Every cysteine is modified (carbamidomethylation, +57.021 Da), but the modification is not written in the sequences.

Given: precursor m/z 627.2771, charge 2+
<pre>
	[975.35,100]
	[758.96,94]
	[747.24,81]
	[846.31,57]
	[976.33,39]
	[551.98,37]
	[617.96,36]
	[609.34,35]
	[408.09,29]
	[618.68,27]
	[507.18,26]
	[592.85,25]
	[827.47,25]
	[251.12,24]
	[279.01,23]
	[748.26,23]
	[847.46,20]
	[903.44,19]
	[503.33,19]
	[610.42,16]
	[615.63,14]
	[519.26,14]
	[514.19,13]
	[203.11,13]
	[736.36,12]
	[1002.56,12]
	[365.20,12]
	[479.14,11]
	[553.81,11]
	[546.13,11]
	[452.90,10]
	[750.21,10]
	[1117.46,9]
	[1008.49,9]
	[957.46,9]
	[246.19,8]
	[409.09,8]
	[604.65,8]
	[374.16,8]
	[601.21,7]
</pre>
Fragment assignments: 246.19 = y2; 374.16 = y3; 503.33 = y4; 747.24 = y6; 846.31 = y7; 975.35 = y8; 553.81 = y9^2+; 279.01 = b2; 408.09 = b3; 507.18 = b4; 365.20 = y6-18^2+; 251.12 = a2; 479.14 = a4; 617.96 = precursor-18^2+; 409.09 = b3 isotope; 748.26 = y6 isotope; 847.46 = y7 isotope; 976.33 = y8 isotope
Top hit: FMEVDEEQAR 99%
Modified residues: none
Elemental formula: C52H80N14O20S
Monoisotopic mass: 1252.5394 Da
Precursor error: +0.2 ppm
Explained intensity: 56%
Residues the ladder does not order: D5-E6, A9-R10

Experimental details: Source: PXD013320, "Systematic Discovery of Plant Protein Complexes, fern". The sample under study is from Ceratopteris richardii. Frozen fronds powdered, extracted in Tris/NaCl/NP40 buffer, fractionated by SEC (BioSep SEC-s4000), SP3 bead digestion with trypsin, C18 desalting, Orbitrap Fusion data-dependent CID, 75 min gradient. The sample: run type: fraction series; material: frond extract; extract: native extract, size exclusion chromatography. The proteins had been digested by trypsin. The data come from Orbitrap Fusion. Low-resolution MS/MS; allow 0.5 m/z on fragment masses.